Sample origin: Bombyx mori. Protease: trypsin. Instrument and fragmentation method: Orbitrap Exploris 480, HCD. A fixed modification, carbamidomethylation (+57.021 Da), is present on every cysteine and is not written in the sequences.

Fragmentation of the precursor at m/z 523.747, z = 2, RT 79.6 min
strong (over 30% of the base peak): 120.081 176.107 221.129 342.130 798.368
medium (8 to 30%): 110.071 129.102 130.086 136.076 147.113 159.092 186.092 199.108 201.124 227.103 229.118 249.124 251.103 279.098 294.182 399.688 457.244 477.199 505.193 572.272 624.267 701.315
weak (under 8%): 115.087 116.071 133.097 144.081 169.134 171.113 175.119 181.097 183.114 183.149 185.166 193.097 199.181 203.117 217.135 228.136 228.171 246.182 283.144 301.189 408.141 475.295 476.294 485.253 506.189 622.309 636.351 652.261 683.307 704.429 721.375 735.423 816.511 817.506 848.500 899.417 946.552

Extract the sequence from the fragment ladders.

For precursor m/z 523.747 and charge 2+: neutral mass 1045.479 Da.

y ladder, starting at 19.018 for water plus a proton, read from the C-terminus:
y1 147.113: +128.095 = K
y2 294.182: +147.069 = F
y3 457.244: +163.062 = Y
y4 572.272: +115.028 = D
y5 701.315: +129.043 = E
y6 798.368: +97.053 = P
y7 899.417: +101.049 = T
Final y -> MH+: 147.07 = F

The matching sequence is FTPEDYFK, which has a calculated mass of 1045.476 Da.

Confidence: very strong
Peak labels: F immonium (120.08), a2 (221.13), y6 (798.37), internal PED (342.13), y6 2+ (399.69), y5 (701.32), y1 (147.11), Y immonium (136.08), y1-H2O (129.10), internal PEDY (505.19), internal DY (279.10), b2 (249.12), y4 (572.27), y3 (457.24), y1-NH3 (130.09), internal DY-CO (251.10), y2 (294.18), internal TP (199.11), internal PE (227.10), internal PEDYF (652.26), y5-H2O (683.31), internal EDY (408.14), internal TP-H2O (181.10), y7 (899.42), internal TP-CO (171.11)